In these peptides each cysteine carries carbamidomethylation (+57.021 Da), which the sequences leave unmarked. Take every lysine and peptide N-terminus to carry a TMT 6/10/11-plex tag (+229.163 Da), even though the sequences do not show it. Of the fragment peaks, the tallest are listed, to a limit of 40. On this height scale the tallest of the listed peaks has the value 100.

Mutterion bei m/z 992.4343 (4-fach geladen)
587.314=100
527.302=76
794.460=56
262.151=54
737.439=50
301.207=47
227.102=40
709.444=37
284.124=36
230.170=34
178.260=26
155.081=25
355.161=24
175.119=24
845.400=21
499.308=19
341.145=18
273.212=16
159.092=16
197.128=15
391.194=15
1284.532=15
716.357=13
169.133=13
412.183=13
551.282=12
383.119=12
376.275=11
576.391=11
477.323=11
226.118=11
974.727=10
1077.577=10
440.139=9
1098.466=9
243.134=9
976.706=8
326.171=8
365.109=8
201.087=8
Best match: APEPLGPADQS(+79.97)ELGPEQLEAEVGESS(+79.97)DEEPVESR (unlikely); alternatively APEPLGPADQS(+79.97)ELGPEQLEAEVGES(+79.97)SDEEPVESR (unlikely); alternatively APEPLGPADQSELGPEQLEAEVGES(+79.97)S(+79.97)DEEPVESR (unlikely)
Localization is not certain.
Organism: Homo sapiens
Neutral mass: 3965.708 Da
Labelled peaks for the leading candidate:
587.31 → y5
527.30 → b3
794.46 → b6
262.15 → y2
737.44 → b5
301.21 → b1
227.10 → int(PE)
709.44 → a5
284.12 → int(PAD)
230.17 → intact tag
155.08 → int(GP)
355.16 → int(PEQ)
175.12 → y1
845.40 → y7
499.31 → a3
341.15 → int(GPAD)
273.21 → a1
197.13 → int(PV)
391.19 → y3
716.36 → y6
169.13 → int(PV-CO)
412.18 → int(PADQ)
551.28 → int(PLGPAD)
226.12 → int(GPA)
1077.58 → b9
243.13 → int(EL)
326.17 → int(EPV)
201.09 → int(EA)

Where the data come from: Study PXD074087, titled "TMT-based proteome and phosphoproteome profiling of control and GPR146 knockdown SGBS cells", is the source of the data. Derived from Homo sapiens. Urea lysis, TCEP/chloroacetamide, Lys-C/trypsin digestion, HLB desalting; TiO2 phosphopeptide enrichment; TMT6plex labelling, pooling, high-pH RP fractionation; nLC1000 with 50 cm EasySpray C18, 70 min gradient, Orbitrap Fusion Lumos DDA positive mode, HCD. Sample details: strain: SGBS; material: preadipocyte cells; extract: TiO2-enriched phosphopeptides; multiplexed conditions: control and GPR146 knockdown, 3 replicates each. Protein cleavage by trypsin. The instrument was Orbitrap Fusion Lumos, and the fragmentation method was HCD.